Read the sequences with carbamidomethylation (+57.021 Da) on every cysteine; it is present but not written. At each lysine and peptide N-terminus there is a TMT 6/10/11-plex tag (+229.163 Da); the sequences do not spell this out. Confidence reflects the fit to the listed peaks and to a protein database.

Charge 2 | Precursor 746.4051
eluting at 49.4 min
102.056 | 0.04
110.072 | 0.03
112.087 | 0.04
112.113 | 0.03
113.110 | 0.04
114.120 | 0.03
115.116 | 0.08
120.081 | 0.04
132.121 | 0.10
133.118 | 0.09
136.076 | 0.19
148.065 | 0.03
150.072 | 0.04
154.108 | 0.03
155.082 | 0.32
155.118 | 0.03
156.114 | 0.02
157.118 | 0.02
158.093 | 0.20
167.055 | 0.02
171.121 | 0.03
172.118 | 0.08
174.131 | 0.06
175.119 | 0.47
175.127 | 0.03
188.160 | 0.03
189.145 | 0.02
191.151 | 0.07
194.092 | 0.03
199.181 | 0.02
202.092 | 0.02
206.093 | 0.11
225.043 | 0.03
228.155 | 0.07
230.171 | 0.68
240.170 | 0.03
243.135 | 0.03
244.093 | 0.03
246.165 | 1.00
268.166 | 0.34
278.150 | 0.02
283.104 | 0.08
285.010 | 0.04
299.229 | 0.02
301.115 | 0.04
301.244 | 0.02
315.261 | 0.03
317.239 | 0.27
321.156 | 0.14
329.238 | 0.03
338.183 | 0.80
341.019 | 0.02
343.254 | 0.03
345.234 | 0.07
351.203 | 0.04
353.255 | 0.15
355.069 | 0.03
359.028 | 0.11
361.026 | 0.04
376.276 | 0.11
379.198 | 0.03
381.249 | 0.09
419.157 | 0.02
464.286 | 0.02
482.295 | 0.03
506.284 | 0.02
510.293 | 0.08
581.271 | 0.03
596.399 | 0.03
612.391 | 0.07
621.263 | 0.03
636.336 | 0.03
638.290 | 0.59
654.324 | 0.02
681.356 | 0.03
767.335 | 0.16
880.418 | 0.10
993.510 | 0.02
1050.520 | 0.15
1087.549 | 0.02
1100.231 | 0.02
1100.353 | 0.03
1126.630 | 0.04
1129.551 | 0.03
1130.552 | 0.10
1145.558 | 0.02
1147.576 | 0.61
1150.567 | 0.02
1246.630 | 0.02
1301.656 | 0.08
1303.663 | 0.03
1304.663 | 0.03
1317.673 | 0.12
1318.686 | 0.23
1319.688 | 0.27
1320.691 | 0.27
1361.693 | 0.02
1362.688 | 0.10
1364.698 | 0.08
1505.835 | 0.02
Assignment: none found

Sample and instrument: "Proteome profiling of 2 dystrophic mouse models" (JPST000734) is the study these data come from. This sample is of Mus musculus origin. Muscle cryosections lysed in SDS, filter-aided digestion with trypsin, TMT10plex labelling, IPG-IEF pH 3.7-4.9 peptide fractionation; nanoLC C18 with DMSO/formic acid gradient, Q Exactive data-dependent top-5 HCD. Recorded for this sample: strain: C57BL/6 background; material: tibialis anterior muscle; health: mixed: healthy and Duchenne muscular dystrophy models; time: 80 weeks of age; multiplexed genotypes: wild type, mdx, mdx52 (3 mice each); fraction: IEF fraction 51. Protease: trypsin. Instrument: Q Exactive; fragmentation: HCD.